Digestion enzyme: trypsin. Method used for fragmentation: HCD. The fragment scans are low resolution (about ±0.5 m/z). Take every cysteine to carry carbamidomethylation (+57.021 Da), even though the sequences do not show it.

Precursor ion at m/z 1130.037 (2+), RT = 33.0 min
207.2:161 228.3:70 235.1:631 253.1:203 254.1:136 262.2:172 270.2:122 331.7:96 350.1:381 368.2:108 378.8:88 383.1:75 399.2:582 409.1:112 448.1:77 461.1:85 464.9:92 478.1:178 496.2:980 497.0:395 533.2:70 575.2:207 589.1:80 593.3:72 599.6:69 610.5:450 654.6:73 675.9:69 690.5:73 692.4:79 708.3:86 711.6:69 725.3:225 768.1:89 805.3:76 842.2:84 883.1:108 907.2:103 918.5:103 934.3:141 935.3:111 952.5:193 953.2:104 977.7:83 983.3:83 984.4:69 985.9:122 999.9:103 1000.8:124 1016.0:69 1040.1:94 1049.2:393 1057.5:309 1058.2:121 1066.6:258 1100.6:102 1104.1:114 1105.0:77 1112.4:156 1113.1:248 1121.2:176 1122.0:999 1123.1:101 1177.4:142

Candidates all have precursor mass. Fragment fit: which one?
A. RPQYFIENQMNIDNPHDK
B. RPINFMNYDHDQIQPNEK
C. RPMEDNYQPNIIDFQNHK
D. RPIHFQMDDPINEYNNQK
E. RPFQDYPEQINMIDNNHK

Candidate A.

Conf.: 99%
Peak assignments: 254.1 is b_2, 262.2 is y_2, 399.2 is y_3, 496.2 is y_4, 533.2 is y_9-H2O^2, 593.3 is y_5-NH3, 610.5 is y_5, 692.4 is b_5, 708.3 is y_6-NH3, 725.3 is y_6, 768.1 is b_12^2, 805.3 is b_6, 952.5 is y_8, 1121.2 is precursor-H2O^2, 1122.0 is precursor-NH3^2